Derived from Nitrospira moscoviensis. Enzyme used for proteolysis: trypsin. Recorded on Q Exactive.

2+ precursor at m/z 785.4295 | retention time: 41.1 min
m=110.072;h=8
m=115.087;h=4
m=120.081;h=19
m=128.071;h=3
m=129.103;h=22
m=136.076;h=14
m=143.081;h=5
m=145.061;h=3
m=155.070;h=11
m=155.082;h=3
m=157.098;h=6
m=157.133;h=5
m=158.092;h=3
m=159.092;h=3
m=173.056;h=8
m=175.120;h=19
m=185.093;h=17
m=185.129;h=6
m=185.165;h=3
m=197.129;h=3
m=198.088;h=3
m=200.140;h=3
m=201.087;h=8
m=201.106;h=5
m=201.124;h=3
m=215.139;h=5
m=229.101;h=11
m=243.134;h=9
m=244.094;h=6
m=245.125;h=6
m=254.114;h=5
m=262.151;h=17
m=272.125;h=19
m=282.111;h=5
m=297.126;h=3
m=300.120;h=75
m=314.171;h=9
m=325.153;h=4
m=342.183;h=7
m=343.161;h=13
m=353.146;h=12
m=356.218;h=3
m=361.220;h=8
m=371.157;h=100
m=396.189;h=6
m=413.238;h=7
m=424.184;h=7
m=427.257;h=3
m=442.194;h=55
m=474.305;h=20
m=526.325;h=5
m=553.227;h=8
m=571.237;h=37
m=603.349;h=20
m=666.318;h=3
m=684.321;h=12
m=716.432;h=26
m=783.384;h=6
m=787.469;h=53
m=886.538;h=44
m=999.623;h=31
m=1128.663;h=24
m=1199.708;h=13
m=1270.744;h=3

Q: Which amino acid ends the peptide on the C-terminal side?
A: R (arginine).

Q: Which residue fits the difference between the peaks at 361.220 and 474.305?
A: Gap: 113.085 | Match: leucine or isoleucine (L/I) | Residue mass: 113.084

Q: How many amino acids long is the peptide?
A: It has 15 residues.

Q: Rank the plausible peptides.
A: [Formyl]-VGDAAELVAIELVSR
How sure: 0.85
Runners-up: none of these, 0.15

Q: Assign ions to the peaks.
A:
371.157 → b4
300.120 → b3
442.194 → b5
787.469 → y7
886.538 → y8
571.237 → b6
999.623 → y9
716.432 → y6
1128.663 → y10
603.349 → y5
474.305 → y4
175.120 → y1
272.125 → a3
185.093 → b2
262.151 → y2
1199.708 → y11
343.161 → a4
353.146 → b4-18
684.321 → b7
314.171 → int(AEL)
243.134 → int(EL)
361.220 → y3
201.087 → int(AE)
553.227 → b6-18
173.056 → int(GD)
424.184 → b5-18
413.238 → int(AELV)
245.125 → y2-17
185.129 → int(AI)
783.384 → b8
244.094 → int(GDA)
157.098 → a2
157.133 → int(AI-28)
215.139 → int(EL-28)
143.081 → int(AA)
282.111 → b3-18
115.087 → int(AA-28)
356.218 → int(IEL)
158.092 → y1-17
128.071 → b1
145.061 → int(GD-28)
1270.744 → y12
427.257 → int(AIEL)

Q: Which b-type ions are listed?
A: b1, b2, b3, b4, b5, b6, b7 and b8.

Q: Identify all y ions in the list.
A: y1, y2, y3, y4, y5, y6, y7, y8, y9, y10, y11 and y12.

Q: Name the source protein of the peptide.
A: Large ribosomal subunit protein bL17 (rplQ, A0A0K2GAN0), residues 104 to 118.